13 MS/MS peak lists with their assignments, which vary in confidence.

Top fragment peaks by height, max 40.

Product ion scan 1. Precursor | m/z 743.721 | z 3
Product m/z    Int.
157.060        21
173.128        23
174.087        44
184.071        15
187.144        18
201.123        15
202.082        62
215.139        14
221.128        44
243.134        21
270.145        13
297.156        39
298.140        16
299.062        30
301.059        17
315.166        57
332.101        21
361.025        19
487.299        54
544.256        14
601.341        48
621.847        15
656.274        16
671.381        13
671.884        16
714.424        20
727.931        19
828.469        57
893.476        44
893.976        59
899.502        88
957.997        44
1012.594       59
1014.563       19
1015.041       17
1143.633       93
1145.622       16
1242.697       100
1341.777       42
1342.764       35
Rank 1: NSLEGNC[+57.0215]LVVMIANINPSRK - 99%
Mods: carbamidomethylation on C7
Assigned peaks:
* 1242.697 = y11
* 1143.633 = y10
* 899.502 = y8
* 202.082 = b2
* 1012.594 = y9
* 893.976 = y16^2 M+1
* 315.166 = b3
* 828.469 = y7
* 487.299 = y4
* 601.341 = y5
* 893.476 = y16^2
* 174.087 = a2
* 957.997 = y17^2
* 1341.777 = y12
* 297.156 = b3-H2O
* 1342.764 = y12 M+1
* 173.128 = int SL-CO
* 243.134 = int LE
* 332.101 = int GNC[+57.0215]
* 714.424 = y6
* 727.931 = y13^2
* 298.140 = b3-NH3
* 671.884 = y12^2 M+1
* 621.847 = y11^2
* 201.123 = int SL
* 184.071 = b2-H2O
* 215.139 = int LE-CO
* 671.381 = y12^2

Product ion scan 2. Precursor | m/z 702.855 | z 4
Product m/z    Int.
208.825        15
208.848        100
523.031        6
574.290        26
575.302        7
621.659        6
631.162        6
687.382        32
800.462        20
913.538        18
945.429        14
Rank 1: no reliable match

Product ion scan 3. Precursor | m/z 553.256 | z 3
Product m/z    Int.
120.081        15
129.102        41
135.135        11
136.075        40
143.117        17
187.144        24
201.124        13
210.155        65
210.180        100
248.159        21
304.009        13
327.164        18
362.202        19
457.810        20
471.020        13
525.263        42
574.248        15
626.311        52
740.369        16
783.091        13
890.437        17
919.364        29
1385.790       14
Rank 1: unidentified

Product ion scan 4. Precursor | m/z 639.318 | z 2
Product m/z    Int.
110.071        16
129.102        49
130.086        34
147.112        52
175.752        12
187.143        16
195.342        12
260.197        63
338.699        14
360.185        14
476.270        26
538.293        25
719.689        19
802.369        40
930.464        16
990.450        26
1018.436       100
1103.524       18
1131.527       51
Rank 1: unassigned

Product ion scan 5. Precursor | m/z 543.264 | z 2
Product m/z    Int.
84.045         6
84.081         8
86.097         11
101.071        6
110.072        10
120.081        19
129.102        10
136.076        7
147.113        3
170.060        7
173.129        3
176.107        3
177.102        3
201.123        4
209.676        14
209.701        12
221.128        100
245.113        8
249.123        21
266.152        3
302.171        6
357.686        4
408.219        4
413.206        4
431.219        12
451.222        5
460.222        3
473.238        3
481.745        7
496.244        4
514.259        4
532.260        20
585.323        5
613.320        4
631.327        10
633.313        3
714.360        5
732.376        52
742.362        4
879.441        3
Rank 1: no confident match

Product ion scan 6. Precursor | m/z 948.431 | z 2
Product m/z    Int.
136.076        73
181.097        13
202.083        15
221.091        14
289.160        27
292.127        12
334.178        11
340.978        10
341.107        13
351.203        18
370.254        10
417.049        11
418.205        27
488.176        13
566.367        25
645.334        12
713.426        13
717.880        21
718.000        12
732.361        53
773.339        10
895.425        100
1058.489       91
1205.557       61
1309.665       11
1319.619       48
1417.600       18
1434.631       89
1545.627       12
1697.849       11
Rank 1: IGYQN[+0.9840]NFYYSNIENR - 90%; IGYQNN[+0.9840]FYYSNIENR - 5%
The doubt is over which residue is modified.
Mods: deamidation on N5
Assigned peaks, assuming the first:
* 895.425 = y7
* 1058.489 = y8
* 1434.631 = y11
* 136.076 = Y immonium
* 1205.557 = y9
* 732.361 = y6
* 1319.619 = y10
* 418.205 = y3
* 289.160 = y2
* 1417.600 = y11-NH3
* 202.083 = int SN
* 221.091 = int GY
* 645.334 = y5
* 292.127 = int YQ
* 334.178 = b3
* 773.339 = y12-NH3^2

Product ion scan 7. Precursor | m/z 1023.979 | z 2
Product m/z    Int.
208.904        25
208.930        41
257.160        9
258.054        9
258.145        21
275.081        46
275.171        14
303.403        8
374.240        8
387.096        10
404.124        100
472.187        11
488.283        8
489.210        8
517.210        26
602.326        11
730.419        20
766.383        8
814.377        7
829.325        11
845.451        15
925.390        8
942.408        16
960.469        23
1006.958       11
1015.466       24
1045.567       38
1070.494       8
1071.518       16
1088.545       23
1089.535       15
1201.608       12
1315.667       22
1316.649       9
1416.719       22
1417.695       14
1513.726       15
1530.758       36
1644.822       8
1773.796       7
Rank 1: C[+57.0215]NEINTNIQDDKNNVQK - 99%
Mods: carbamidomethylation on C1
Assigned peaks:
* 404.124 = b3
* 275.081 = b2
* 1530.758 = y13
* 517.210 = b4
* 1015.466 = p-NH3^2
* 1088.545 = y9
* 960.469 = y8
* 1315.667 = y11
* 1416.719 = y12
* 258.145 = y2-NH3
* 730.419 = y6
* 942.408 = b8-NH3
* 1071.518 = y9-NH3
* 845.451 = y7
* 1513.726 = y13-NH3
* 1089.535 = y9 M+1
* 275.171 = y2
* 1201.608 = y10
* 602.326 = y5
* 829.325 = b7-NH3
* 387.096 = b3-NH3
* 257.160 = y2-H2O
* 1316.649 = y11 M+1
* 258.054 = b2-NH3
* 488.283 = y4
* 489.210 = a4
* 374.240 = y3

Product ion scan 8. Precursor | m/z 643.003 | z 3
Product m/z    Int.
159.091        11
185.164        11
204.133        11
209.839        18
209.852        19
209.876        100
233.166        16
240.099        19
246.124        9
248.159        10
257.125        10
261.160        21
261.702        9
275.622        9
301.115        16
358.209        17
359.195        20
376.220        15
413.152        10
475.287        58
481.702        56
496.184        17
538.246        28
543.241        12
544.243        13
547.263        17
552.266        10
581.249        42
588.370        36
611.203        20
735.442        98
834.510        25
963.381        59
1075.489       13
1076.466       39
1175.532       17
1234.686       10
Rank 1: QQIGHEN[+0.9840]GDLVFLVQTK - 95%
Mods: deamidation on N7
Assigned peaks:
* 735.442 = y6
* 963.381 = b9-NH3
* 475.287 = y4
* 481.702 = b9-H2O^2
* 1076.466 = b10-NH3
* 588.370 = y5
* 538.246 = b10-H2O^2
* 834.510 = y7
* 261.160 = int FL
* 359.195 = y3-NH3
* 240.099 = b2-NH3
* 1175.532 = b11-NH3
* 358.209 = y3-H2O
* 233.166 = int FL-CO
* 376.220 = y3
* 1075.489 = b10-H2O
* 248.159 = y2
* 257.125 = b2
* 1234.686 = y11

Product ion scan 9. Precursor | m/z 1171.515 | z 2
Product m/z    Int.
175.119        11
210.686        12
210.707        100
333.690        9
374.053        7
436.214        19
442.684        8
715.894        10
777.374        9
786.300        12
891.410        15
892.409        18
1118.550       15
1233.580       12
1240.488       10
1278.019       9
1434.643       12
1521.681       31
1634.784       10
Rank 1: unassigned

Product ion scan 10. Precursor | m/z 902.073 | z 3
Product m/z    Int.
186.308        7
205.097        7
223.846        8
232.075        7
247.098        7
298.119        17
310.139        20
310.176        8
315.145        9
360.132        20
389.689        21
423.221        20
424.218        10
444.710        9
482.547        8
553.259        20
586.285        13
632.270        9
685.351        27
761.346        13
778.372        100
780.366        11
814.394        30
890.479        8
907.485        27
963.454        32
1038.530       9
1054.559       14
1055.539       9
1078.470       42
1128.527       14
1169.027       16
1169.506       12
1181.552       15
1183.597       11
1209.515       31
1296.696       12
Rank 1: unknown

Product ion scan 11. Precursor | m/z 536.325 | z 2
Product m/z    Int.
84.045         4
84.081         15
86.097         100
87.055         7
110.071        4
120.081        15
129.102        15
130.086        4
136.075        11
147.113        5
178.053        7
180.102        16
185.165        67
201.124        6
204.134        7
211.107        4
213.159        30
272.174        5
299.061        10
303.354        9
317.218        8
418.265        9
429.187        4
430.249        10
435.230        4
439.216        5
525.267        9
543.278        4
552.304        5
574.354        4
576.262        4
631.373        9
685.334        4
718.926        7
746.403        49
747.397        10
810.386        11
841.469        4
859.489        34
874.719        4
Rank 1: IVLN[+0.9840]EIKNK - 90%; IVLNEIKN[+0.9840]K - 5%
The doubt is over which residue is modified.
Mods: deamidation on N4
Assigned peaks, assuming the first:
* 86.097 = L/I immonium
* 185.165 = a2
* 746.403 = y6
* 859.489 = y7
* 213.159 = b2
* 84.081 = K-NH3 immonium
* 129.102 = y1-H2O
* 747.397 = y6 M+1
* 430.249 = y7^2
* 631.373 = y5
* 87.055 = N immonium
* 552.304 = b5-H2O
* 147.113 = y1
* 84.045 = E-H2O immonium
* 130.086 = y1-NH3

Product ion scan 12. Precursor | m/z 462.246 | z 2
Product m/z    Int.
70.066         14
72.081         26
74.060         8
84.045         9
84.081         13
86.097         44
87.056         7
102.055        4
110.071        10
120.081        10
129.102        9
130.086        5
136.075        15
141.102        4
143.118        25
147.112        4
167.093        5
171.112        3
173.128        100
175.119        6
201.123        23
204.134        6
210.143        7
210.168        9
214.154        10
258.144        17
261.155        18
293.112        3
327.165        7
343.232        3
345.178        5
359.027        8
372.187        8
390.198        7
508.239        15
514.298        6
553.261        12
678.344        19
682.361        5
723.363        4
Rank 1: unassigned

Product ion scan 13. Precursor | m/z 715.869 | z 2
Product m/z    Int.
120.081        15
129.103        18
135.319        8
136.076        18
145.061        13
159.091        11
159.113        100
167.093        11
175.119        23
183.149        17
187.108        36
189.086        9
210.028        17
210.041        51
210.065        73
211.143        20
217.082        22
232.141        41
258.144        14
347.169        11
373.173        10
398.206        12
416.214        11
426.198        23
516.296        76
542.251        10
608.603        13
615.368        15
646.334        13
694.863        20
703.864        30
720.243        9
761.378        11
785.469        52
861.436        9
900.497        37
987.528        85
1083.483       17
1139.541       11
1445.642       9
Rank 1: none found

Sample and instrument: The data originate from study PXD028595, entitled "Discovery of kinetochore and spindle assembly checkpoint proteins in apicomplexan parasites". Sample from Plasmodium berghei anka. Instrument | Q Exactive HF.